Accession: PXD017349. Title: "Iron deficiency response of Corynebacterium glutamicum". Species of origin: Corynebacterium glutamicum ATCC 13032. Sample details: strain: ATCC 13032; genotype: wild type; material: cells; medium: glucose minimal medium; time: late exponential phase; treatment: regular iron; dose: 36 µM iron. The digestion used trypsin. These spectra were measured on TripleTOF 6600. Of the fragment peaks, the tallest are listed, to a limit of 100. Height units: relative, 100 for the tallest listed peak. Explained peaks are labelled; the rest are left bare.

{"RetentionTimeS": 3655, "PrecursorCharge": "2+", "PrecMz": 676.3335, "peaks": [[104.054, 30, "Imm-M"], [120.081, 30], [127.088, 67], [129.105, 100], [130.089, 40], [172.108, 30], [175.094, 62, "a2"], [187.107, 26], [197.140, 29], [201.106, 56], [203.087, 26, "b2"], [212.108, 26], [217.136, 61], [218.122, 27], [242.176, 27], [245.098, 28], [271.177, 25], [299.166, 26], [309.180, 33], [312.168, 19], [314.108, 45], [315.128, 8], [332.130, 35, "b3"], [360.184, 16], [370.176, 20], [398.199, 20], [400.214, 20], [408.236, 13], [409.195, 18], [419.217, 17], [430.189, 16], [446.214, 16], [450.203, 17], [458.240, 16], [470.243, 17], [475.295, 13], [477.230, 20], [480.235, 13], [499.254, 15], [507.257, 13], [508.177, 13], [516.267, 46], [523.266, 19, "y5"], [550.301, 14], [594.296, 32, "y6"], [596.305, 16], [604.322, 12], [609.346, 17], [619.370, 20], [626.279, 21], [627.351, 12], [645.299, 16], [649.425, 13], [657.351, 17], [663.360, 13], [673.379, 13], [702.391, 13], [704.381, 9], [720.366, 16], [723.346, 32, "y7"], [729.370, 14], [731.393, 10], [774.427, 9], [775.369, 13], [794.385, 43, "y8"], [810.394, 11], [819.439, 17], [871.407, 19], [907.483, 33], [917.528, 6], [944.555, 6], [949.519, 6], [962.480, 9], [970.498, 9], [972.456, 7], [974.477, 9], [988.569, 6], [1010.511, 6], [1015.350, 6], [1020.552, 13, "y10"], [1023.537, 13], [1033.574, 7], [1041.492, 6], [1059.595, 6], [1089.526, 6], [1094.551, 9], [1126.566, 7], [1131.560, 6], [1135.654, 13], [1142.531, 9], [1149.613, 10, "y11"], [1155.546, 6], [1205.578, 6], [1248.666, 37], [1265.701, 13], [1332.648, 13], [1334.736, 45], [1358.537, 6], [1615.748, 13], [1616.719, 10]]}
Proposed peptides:
1) AMEILAEAGYAGR (90%)
Precursor error: -5.7 ppm
Share of listed intensity explained: 15%
Cleavages seen: 6 of 12
Source protein: ATP phosphoribosyltransferase (hisG, Q9Z472)
Organism: Corynebacterium glutamicum